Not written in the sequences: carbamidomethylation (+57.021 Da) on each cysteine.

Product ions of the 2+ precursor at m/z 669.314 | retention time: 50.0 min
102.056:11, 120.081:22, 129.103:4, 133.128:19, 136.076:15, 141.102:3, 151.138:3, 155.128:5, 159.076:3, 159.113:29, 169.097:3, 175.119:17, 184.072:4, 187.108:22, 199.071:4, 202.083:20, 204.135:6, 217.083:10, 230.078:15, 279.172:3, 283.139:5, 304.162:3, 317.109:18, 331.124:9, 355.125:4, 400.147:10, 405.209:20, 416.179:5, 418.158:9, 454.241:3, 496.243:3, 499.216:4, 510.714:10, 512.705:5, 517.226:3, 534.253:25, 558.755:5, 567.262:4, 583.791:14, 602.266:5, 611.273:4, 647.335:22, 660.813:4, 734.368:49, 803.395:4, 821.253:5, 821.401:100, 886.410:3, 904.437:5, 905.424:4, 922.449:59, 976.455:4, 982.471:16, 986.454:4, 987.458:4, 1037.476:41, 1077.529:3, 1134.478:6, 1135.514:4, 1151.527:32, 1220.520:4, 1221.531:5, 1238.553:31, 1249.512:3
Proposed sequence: VSNDTSSLETER - very strong, 99%
Formula: C52H88N16O25; Calculated mass: 1336.6107 Da; Bonds covered: 11 of 11; Protein: Histone-lysine N-methyltransferase EHMT2 (EHMT2, Q96KQ7); Position in protein: 407-418; Species: Homo sapiens
Matched peaks: 175.119 is y1; 304.162 is y2; 405.209 is y3; 534.253 is y4; 647.335 is y5; 734.368 is y6; 821.401 is y7; 922.449 is y8; 1037.476 is y9; 1151.527 is y10; 1238.553 is y11; 187.108 is b2; 416.179 is b4; 517.226 is b5; 803.395 is y7-18; 904.437 is y8-18; 905.424 is y8-17; 567.262 is y10-18^2; 1221.531 is y11-17; 169.097 is b2-18; 283.139 is b3-18; 499.216 is b5-18; 159.113 is a2; 184.072 is internal SN-18; 199.071 is internal DT-18; 202.083 is internal SN; 217.083 is internal DT; 230.078 is internal ND; 317.109 is internal SND; 331.124 is internal NDT; 418.158 is internal SNDT; 102.056 is imm(E)

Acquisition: Organism of origin: Homo sapiens. Conditions of this sample: material: cultured cells; method: SILAC triplex (light, medium, heavy), Q Exactive HCD DDA; mixed cell types: embryonic stem cells, embryonic stem cell-derived MSC, bone marrow-derived MSC; extract: nuclear protein fraction; fraction: 1. Spectra were acquired by HCD fragmentation.